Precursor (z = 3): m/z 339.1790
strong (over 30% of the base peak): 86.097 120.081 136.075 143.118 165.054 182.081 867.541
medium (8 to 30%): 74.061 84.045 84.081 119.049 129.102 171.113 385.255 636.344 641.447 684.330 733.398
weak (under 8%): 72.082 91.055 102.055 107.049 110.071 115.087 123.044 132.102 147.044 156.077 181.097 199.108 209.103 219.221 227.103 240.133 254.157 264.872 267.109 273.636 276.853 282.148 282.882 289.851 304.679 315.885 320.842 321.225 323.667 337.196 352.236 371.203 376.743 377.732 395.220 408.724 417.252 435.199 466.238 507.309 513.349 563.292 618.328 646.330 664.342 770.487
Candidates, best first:
1. GLKAHEPTY - 0.98
Mods: none | Calculated monoisotopic mass: 1014.5134 Da | Error: +1.7 ppm | Bonds covered: 5 of 8 | Protein: Filamin-A (FLNA, P21333) | Organism: Homo sapiens | Order taken from the database: G1-L2, K3-H5
Annotated peaks:
74.061  immonium T
84.045  immonium E-H2O
84.081  immonium K-NH3
86.097  immonium L/I
102.055  immonium E
110.071  immonium H
136.075  immonium Y
143.118  a2
171.113  b2
181.097  PT-H2O internal
182.081  y1
199.108  PT internal
209.103  AH internal
227.103  EP internal
254.157  b5(2+)
267.109  HE internal
337.196  KAH internal
352.236  b4-H2O
408.724  b8-H2O(2+)
435.199  AHEP internal
466.238  KAHE internal
507.309  b5
618.328  b6-H2O
636.344  b6
733.398  b7

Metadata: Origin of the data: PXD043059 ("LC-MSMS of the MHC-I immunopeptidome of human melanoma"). The sample originates from Homo sapiens. The sample: extract: MHC class I immunoprecipitated peptides. The peptides under study were measured in the absence of a protease digestion step. Instrument | orbitrap.